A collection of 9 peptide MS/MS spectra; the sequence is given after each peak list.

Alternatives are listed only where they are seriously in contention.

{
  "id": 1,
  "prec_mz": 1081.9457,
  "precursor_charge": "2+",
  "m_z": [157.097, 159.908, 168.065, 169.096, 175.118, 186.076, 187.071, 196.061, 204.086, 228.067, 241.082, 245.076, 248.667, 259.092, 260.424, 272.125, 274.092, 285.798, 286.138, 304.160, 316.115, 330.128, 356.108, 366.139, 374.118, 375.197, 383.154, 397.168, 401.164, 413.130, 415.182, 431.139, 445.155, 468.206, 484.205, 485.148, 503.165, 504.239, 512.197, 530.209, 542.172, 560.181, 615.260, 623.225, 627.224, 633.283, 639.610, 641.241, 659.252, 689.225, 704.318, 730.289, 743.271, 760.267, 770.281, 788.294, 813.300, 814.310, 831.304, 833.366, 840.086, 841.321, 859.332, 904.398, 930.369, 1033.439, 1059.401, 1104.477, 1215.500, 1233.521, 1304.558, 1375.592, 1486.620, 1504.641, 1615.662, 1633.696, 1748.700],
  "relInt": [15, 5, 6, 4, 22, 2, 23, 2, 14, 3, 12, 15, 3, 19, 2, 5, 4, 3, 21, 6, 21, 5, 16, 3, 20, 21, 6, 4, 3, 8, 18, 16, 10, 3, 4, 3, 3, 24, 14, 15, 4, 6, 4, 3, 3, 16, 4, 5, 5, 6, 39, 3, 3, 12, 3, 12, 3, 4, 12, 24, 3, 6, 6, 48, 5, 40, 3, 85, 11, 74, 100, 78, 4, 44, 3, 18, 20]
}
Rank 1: VGEEDEEAAEAEAEAEEAER, high, 99%
Calculated monoisotopic mass: 2161.8771 Da; Protein: Neurosecretory protein VGF (VGF, O15240); Protein positions: 378-397
Identified fragments: y12 = 1304.558; y10 = 1104.477; y13 = 1375.592; y11 = 1233.521; y8 = 904.398; y14 = 1504.641; y9 = 1033.439; y6 = 704.318; y7 = 833.366; y4 = 504.239; internal-GE = 187.071; y1 = 175.118; internal-GEE = 316.115; y3 = 375.197; b3 = 286.138; y16 = 1748.700; internal-EED = 374.118; internal-EE = 259.092; b4 = 415.182; y15 = 1633.696; internal-EED-H2O = 356.108; y5 = 633.283; internal-GEED = 431.139; internal-ED = 245.076; b5 = 530.209; b2 = 157.097; b5-H2O = 512.197; b7 = 788.294; internal-EE-H2O = 241.082; y11-H2O = 1215.500; internal-DEEA = 445.155; b8 = 859.332; b8-H2O = 841.321; y2 = 304.160; b6 = 659.252; internal-EEA = 330.128; b9 = 930.369; b6-H2O = 641.241; internal-EAA = 272.125; y14-H2O = 1486.620; b4-H2O = 397.168; y15-H2O = 1615.662; b10 = 1059.401; b7-H2O = 770.281; internal-EEAA = 401.164

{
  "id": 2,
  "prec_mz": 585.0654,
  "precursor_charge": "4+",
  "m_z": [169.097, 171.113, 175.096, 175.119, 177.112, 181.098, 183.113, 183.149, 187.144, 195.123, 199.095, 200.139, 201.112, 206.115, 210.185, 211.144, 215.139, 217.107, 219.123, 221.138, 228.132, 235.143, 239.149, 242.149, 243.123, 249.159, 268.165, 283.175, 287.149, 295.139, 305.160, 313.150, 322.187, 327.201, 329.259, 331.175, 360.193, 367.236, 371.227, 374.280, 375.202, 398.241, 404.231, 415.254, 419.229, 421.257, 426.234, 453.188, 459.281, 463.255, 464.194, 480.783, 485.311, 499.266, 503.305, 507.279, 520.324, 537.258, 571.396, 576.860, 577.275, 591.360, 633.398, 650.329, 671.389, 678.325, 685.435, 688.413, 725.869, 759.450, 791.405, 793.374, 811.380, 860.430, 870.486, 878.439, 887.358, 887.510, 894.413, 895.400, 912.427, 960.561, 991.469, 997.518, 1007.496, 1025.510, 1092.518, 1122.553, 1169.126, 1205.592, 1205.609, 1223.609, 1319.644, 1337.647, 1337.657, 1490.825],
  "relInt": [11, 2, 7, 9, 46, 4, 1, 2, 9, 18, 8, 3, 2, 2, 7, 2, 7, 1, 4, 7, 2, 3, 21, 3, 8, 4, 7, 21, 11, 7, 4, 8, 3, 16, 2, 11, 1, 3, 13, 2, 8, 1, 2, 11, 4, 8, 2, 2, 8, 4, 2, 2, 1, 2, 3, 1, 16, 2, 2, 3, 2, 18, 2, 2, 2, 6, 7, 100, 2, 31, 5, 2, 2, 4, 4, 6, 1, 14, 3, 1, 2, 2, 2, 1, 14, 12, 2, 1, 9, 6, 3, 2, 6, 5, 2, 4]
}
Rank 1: ITYYHLSFPTNIQAPAVVFR, high, 99%
Calculated monoisotopic mass: 2336.2317 Da; Protein: Isoform C of Fibulin-1 (FBLN1, P23142-4); Protein positions: 586-605
Identified fragments: y6 = 688.413; y7 = 759.450; y5 = 591.360; y4 = 520.324; b8-H2O = 1007.496; y8 = 887.510; b8 = 1025.510; internal-AP = 169.097; y1 = 175.119; precursor 2+ = 1169.126; a2 = 187.144; internal-PTN = 313.150; y3 = 421.257; internal-PAV = 268.165; internal-PTN-H2O = 295.139; b2 = 215.139; b11-H2O = 1319.644; b5 = 678.325; b7 = 878.439; b10-H2O = 1205.592; b6 = 791.405; b7-H2O = 860.430; y2-NH3 = 305.160; y8-NH3 = 870.486; y2 = 322.187; internal-IQ = 242.149; internal-NI-CO = 200.139; internal-PAVV = 367.236; internal-AV = 171.113; b11 = 1337.657; b10 = 1223.609; internal-PTNI = 426.234; internal-YYH = 464.194; a5 = 650.329; b12 2+ = 725.869; internal-NI = 228.132; y3-NH3 = 404.231; y6-NH3 = 671.389; internal-YYHL = 577.275; b3-H2O = 360.193; a8 = 997.518; b9 = 1122.553

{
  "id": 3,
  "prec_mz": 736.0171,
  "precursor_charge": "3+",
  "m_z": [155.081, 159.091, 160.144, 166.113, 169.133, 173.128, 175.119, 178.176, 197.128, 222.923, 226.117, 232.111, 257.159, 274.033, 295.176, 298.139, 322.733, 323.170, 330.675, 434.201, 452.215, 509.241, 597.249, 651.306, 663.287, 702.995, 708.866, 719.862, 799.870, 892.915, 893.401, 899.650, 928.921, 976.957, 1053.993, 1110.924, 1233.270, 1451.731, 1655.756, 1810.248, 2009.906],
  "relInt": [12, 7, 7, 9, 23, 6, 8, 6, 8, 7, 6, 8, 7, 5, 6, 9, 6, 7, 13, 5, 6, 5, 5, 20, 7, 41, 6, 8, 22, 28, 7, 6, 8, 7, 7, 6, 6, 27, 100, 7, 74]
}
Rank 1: VPGPAEGPAEPAAEASDEAERR, fairly high, 90%
Calculated monoisotopic mass: 2205.0298 Da; Protein: Transmembrane protein 132A (TMEM132A, Q24JP5); Protein positions: 514-535
Identified fragments: y16 = 1655.756; y20 = 2009.906; y21 3+ = 702.995; y17 2+ = 892.915; a2 = 169.133; y15 2+ = 799.870; y12 2+ = 651.306; y5 2+ = 330.675; internal-PG = 155.081; y2 2+ = 166.113; internal-PAE = 298.139; b2 = 197.128; y1 = 175.119; y19 2+ = 976.957; internal-PGPA = 323.170; y21 2+ = 1053.993; internal-PGPAE = 452.215; internal-GPA = 226.117

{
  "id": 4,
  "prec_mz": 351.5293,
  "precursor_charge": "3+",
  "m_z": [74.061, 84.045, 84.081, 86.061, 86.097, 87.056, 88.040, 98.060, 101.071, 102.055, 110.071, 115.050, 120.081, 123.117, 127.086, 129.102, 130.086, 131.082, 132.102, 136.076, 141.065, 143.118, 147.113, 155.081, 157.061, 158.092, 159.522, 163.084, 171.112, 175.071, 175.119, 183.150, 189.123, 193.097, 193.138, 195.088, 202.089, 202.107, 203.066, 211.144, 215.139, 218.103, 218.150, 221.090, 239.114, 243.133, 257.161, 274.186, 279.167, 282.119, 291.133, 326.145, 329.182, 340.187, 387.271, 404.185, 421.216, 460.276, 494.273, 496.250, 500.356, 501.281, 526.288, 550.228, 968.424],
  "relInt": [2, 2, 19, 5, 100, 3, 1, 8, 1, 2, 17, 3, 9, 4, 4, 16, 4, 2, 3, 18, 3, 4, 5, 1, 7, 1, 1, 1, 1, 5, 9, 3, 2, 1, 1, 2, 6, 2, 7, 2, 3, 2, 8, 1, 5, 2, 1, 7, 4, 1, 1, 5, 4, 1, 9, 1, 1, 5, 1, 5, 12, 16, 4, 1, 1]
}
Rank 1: HTSLGPLEAK, high, 99%
Calculated monoisotopic mass: 1051.5662 Da; Protein: Complement component C8 alpha chain (C8A, P07357); Protein positions: 470-479
Identified fragments: immonium L/I = 86.097; immonium K-NH3 = 84.081; immonium H = 110.071; y1-H2O = 129.102; y2 = 218.150; y1 = 147.113; b3 = 326.145; b5 = 496.250; b2 = 239.114; y4 = 460.276; internal-GP-CO = 127.086; y5 2+ = 279.167; y3-H2O = 329.182; y1-NH3 = 130.086; internal-LG-CO = 143.118; internal-PL-CO = 183.150; internal-LE-CO = 215.139; immonium E = 102.055; y1 2+ = 74.061; immonium E-H2O = 84.045; internal-LE = 243.133; internal-PL = 211.144; internal-LG = 171.112; internal-PLE = 340.187; b4-H2O = 421.216; internal-GP = 155.081

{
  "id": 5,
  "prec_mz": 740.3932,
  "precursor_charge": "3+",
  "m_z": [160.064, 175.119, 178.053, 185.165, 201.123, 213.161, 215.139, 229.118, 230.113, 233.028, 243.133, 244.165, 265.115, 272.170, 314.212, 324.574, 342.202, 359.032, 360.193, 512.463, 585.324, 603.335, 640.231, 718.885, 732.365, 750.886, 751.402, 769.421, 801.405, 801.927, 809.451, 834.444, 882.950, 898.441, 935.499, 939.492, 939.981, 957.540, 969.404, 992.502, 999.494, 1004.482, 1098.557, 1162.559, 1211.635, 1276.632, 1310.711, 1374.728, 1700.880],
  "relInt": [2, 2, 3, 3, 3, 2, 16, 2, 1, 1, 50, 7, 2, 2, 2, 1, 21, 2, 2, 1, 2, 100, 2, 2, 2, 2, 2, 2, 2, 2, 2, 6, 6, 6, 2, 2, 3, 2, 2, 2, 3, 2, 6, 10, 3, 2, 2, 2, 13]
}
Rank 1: IEVLYTPTAM[Oxidation]IRPDPPHPR, high, 99%
Calculated monoisotopic mass: 2218.1569 Da; Protein: Cell adhesion molecule 3 (CADM3, Q8N126); Protein positions: 227-245
Identified fragments: y5 = 603.335; b2 = 243.133; b3 = 342.202; a2 = 215.139; y15-CH4SO = 1700.880; y15 2+ = 882.950; internal-EV-CO = 201.123; internal-VL-CO = 185.165; y14 2+ = 801.405; internal-EV = 229.118; b13 2+ = 751.402; y16 2+ = 939.492; y13-CH4SO 2+ = 718.885; internal-VL = 213.161; y1 = 175.119; a3 = 314.212; y13 2+ = 750.886; y2 = 272.170

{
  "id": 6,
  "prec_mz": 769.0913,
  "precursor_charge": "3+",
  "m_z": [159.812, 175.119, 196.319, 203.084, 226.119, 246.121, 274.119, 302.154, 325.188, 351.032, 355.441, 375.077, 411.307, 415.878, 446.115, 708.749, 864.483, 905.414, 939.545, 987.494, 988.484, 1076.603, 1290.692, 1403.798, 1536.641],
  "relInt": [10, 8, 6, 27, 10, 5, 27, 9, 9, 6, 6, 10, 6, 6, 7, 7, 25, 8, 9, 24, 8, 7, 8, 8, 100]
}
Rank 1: MAVLYPQVIVDHPFFFLIR, fairly high, 90%
Calculated monoisotopic mass: 2304.2493 Da; Protein: Neuroserpin (SERPINI1, Q99574); Protein positions: 363-381
Identified fragments: b2 = 203.084; y14 2+ = 864.483; y7 = 939.545; internal-PQV = 325.188; b3 = 302.154; y1 = 175.119; y10 = 1290.692; y8 = 1076.603

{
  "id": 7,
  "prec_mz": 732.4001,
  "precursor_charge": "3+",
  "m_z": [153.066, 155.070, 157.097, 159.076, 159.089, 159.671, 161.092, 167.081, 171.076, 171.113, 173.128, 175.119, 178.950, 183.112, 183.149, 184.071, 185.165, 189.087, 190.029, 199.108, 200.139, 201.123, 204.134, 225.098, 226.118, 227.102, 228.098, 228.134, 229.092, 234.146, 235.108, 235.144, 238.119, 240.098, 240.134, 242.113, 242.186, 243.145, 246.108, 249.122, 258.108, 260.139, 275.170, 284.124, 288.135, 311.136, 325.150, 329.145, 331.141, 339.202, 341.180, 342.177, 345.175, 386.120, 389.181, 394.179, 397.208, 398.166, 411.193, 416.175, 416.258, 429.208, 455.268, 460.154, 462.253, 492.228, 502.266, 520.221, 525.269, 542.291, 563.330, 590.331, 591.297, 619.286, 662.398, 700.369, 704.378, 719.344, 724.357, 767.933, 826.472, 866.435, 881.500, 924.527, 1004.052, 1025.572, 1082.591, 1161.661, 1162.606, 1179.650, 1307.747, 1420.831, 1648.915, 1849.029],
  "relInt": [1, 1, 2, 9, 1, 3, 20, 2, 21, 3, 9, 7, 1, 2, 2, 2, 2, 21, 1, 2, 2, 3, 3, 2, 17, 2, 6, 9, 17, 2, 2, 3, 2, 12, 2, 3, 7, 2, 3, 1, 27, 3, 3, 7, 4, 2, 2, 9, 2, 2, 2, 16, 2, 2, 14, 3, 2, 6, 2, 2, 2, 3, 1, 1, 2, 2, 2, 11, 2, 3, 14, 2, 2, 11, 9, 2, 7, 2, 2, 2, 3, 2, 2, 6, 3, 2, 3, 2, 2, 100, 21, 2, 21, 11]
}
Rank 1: STSASINNLKPGTVYVFQIR, high, 99%
Calculated monoisotopic mass: 2194.1746 Da; Protein: Ephrin type-A receptor 7 (EPHA7, Q15375); Protein positions: 497-516
Identified fragments: y10 = 1179.650; b3-H2O = 258.108; y14 = 1648.915; b2 = 189.087; y11 = 1307.747; b2-H2O = 171.076; a2 = 161.092; internal-NN = 229.092; internal-INN = 342.177; y4 = 563.330; y16 = 1849.029; internal-IN = 228.134; y5 = 662.398; internal-SI-CO = 173.128; b4-H2O = 329.145; internal-SA = 159.076; internal-LK = 242.186; y1 = 175.119; y7 = 924.527; internal-SAS-H2O = 228.098; internal-SAS = 246.108; y9 = 1082.591; internal-SI = 201.123; y18 2+ = 1004.052; internal-SINN = 429.208; internal-IN-CO = 200.139; y15 2+ = 881.500; b5-H2O = 416.175; y13 2+ = 767.933; y8 = 1025.572; y3 = 416.258; y12 = 1420.831; internal-SI-H2O = 183.112; y10 2+ = 590.331

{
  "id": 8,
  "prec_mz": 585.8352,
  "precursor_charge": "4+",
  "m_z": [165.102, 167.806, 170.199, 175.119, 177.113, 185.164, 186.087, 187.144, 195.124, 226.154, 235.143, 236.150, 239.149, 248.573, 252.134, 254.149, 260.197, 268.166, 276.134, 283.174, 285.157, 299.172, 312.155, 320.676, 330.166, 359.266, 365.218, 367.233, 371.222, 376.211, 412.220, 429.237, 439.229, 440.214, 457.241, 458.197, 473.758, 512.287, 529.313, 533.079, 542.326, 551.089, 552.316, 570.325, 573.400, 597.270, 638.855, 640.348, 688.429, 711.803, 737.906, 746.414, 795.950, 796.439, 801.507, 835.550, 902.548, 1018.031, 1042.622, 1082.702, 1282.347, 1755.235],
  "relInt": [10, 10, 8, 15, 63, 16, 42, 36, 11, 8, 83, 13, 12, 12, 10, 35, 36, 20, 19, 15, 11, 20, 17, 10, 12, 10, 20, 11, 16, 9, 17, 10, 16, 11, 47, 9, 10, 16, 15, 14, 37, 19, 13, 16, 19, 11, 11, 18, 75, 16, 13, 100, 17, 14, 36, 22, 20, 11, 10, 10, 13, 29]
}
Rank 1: NALTGLPPGLFQASATLDTLVLK, fairly high, 90%
Calculated monoisotopic mass: 2339.3100 Da; Protein: Leucine-rich alpha-2-glycoprotein (LRG1, P02750); Protein positions: 126-148
Identified fragments: b8-H2O = 746.414; y6 = 688.429; b5 = 457.241; b2 = 186.087; a6 = 542.326; y2 = 260.197; y7 = 801.507; internal-GLP = 268.166; b3 = 299.172; y8 = 902.548; internal-GLPP = 365.218; y5 = 573.400; internal-PPGLFQ = 640.348; internal-TLD-H2O = 312.155; b5-H2O = 439.229; internal-PPGLF = 512.287; b6 = 570.325; b6-H2O = 552.316; internal-TLD = 330.166; b5-NH3 = 440.214; internal-DTLV = 429.237; internal-PPG = 252.134; y3 = 359.266; y10-H2O = 1042.622

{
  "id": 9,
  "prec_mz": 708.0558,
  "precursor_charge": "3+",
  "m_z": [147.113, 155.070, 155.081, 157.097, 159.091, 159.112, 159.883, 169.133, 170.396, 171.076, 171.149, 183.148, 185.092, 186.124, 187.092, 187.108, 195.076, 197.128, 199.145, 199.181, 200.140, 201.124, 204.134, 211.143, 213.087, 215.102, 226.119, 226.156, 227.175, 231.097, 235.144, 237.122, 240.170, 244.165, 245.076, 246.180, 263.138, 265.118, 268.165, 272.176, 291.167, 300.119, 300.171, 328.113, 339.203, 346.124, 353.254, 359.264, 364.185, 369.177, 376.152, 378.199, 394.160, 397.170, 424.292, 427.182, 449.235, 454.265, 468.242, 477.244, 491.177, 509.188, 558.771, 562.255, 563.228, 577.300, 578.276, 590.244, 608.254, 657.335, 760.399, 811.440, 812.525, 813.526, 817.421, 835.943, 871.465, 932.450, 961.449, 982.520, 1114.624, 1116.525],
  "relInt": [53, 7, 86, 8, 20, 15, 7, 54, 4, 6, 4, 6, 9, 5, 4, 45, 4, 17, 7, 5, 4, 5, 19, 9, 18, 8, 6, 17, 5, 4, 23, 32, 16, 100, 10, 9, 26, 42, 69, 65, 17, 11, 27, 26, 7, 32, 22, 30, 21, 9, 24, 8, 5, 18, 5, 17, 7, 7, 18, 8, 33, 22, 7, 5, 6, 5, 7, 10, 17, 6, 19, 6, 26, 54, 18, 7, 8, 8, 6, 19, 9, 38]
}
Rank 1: GPLLASLSGSTRPPPIEASSGK, high, 99%
Calculated monoisotopic mass: 2121.1430 Da; Protein: Multiple epidermal growth factor-like domains protein 8 (MEGF8, Q7Z7M0); Protein positions: 96-117
Identified fragments: b2 = 155.081; b3 = 268.165; y1 = 147.113; y2-NH3 = 187.108; y2 = 204.134; y10 = 982.520; y3 = 291.167; a3 = 240.170; y18 2+ = 871.465; y4 = 378.199; y5 = 449.235; y17 2+ = 835.943; y6 = 578.276; y2-H2O = 186.124

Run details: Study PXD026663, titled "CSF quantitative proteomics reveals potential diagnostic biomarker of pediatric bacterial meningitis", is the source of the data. The origin of the sample is Homo sapiens. Protein digestion was performed with trypsin. Recorded on Q Exactive. The software merged each recognised isotope cluster into one peak at charge 1.